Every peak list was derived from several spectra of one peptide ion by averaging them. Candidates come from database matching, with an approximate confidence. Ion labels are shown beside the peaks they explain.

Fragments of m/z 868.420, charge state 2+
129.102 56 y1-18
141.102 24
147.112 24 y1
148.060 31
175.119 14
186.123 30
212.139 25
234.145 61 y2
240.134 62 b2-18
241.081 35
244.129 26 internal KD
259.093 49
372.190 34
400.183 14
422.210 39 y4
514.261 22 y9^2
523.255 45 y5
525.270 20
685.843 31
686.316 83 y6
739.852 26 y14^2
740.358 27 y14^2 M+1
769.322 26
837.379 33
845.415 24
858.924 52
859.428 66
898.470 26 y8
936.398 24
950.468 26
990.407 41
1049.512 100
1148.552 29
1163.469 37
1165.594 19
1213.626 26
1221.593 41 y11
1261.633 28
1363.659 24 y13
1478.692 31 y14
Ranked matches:
1. [Carboxymethyl]-AKDAAGHELVYTGMSK	almost certain
Modified residues: carboxymethylation on the N-terminus
Molecular formula: C74H118N20O26S
Matched intensity: 41%
Backbone bonds with an ion: 10 of 15
Species: Escherichia coli
Order taken from the database: A1-K2, G6-H7, L9-V10, G13-M14

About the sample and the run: The sample was taken from Escherichia coli. Peptides were fragmented with HCD.